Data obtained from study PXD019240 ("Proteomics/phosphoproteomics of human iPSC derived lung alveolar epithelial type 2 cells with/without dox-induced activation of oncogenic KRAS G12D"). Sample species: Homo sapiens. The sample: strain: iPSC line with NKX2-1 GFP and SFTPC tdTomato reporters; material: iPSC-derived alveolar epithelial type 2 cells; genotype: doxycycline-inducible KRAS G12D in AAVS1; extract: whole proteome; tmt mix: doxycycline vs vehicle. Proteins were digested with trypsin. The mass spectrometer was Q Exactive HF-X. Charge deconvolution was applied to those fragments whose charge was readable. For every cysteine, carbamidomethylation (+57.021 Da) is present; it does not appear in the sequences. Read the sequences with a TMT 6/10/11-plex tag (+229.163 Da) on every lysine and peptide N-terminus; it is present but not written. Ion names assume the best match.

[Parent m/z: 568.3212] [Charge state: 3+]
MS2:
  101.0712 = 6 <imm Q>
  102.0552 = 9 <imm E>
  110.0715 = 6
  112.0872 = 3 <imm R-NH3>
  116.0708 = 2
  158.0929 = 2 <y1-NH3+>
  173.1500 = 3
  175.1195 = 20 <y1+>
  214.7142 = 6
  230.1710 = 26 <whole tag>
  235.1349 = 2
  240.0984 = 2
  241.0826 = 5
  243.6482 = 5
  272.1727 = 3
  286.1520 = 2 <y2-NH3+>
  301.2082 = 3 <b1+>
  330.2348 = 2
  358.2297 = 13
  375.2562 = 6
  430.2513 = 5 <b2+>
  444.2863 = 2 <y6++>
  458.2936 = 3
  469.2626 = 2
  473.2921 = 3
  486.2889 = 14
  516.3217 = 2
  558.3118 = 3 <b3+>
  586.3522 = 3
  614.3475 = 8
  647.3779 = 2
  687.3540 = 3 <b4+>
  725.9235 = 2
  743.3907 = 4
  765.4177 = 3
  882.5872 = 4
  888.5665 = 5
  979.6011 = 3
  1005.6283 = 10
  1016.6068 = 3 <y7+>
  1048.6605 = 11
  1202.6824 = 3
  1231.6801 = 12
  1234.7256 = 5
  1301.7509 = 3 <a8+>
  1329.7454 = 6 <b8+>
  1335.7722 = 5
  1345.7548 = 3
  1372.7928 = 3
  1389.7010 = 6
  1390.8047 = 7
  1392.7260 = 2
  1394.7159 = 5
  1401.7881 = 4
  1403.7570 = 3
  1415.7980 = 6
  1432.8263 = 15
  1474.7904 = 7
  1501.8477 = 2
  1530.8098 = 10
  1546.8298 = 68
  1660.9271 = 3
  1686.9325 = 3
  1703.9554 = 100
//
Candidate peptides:
- AEQEEGKVAQR | good, 90%
PTMs: only the fixed ones | Molecular formula: C66[13C]8H125N19[15N]2O24 | Mass error: +0.1 ppm | Share of listed intensity explained: 19% | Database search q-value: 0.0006 | Species: Homo sapiens | Measured neutral mass: 1701.942 Da